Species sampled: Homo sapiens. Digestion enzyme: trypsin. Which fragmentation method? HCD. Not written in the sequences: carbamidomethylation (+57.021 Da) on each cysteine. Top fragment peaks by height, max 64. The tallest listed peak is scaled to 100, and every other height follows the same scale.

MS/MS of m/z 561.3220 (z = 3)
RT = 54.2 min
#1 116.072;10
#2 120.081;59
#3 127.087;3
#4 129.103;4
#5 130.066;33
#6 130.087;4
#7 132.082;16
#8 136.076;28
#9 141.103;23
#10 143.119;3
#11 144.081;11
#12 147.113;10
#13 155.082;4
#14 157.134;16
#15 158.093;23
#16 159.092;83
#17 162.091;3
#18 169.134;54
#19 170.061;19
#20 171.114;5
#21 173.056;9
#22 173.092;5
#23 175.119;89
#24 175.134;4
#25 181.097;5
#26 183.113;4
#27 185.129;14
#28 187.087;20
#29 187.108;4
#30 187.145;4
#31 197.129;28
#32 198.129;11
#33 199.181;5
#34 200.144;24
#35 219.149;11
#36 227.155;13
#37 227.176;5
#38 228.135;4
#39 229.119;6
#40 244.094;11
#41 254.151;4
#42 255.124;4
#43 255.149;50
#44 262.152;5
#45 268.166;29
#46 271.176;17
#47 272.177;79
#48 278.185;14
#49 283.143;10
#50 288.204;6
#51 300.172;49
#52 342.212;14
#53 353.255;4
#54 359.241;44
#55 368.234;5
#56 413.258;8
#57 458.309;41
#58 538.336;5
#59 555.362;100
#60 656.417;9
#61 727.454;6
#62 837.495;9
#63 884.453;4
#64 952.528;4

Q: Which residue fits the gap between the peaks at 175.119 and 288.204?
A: The match is leucine or isoleucine (L/I): gap 113.085, residue mass 113.084.

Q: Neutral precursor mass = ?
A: 1680.944 Da, found by subtracting 1.00728 from the m/z and multiplying the difference by 3.

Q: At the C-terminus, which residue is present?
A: Arginine, symbol R.

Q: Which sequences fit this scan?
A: WLLWLDGAATPVALR
Probability: 99%

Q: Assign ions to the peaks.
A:
ion	m/z
int. VA-CO	143.12
int. AT-H2O	155.08
int. AL-CO	157.13
y1-NH3+	158.09
imm W	159.09
int. PV-CO	169.13
int. VA	171.11
int. DG	173.06
int. AT	173.09
y1+	175.12
int. AL	185.13
int. PV	197.13
int. LL-CO	199.18
int. LL	227.18
int. LD	229.12
int. DGA	244.09
int. PVA	268.17
y2-NH3+	271.18
a2+	272.18
y5++	278.19
y2+	288.20
b2+	300.17
y3-NH3+	342.21
y3+	359.24
b3+	413.26
y4+	458.31
y5-NH3+	538.34
y5+	555.36
y6+	656.42
y7+	727.45
y9-H2O+	837.50
y10-H2O+	952.53

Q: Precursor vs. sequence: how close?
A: The calculated value is m/z 561.3190, and the resulting error is +5.3 ppm.

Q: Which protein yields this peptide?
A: Protein crumbs homolog 2 (CRB2, Q5IJ48), residues 973 to 987.